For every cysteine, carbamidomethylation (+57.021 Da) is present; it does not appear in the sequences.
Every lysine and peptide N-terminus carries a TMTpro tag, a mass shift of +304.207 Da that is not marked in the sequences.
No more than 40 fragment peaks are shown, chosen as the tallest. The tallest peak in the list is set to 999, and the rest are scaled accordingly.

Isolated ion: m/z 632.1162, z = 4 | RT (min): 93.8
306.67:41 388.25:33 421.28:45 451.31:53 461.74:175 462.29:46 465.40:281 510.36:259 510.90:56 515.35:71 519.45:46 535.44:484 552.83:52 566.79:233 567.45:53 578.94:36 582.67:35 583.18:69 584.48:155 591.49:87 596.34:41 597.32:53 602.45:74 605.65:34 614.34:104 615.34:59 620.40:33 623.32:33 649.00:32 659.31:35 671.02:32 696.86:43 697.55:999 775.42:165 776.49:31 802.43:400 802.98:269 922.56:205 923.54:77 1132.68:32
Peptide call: PLPYFPIPGPLTDHGPAK
Confidence: 90%
Mods: only the fixed ones | Monoisotopic mass: 2524.4339 Da | Intensity explained: 69% | Bond coverage: 8 of 17 | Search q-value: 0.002
Fragment ions:
306.67 41 ?
388.25 33 ?
421.28 45 ?
451.31 53 y1
461.74 175 b5 2+
462.29 46 ?
465.40 281 ?
510.36 259 b6 2+
510.90 56 ?
515.35 71 b2
519.45 46 ?
535.44 484 y13 3+
552.83 52 ?
566.79 233 b7 2+
567.45 53 ?
578.94 36 ?
582.67 35 ?
583.18 69 ?
584.48 155 a3 or y14 3+
591.49 87 ?
596.34 41 ?
597.32 53 ?
602.45 74 y3-NH3
605.65 34 ?
614.34 104 ?
615.34 59 ?
620.40 33 y9 2+
623.32 33 ?
649.00 32 y10 2+
659.31 35 y4-NH3
671.02 32 ?
696.86 43 ?
697.55 999 y11 2+
775.42 165 b4
776.49 31 b4 iso1
802.43 400 y13 2+
802.98 269 ?
922.56 205 b5
923.54 77 b5 iso1
1132.68 32 b7

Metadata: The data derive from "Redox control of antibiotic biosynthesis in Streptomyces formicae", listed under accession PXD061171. In terms of species, the sample is from Streptomyces formicae. Experimental condition: material: whole-cell biomass; medium: SFM agar; time: 5 days growth. Peptides were produced with trypsin as the protease. For these measurements the instrument was Orbitrap Eclipse and fragmentation was done by CID. Fragment masses are of low resolution, good to about 0.5 m/z.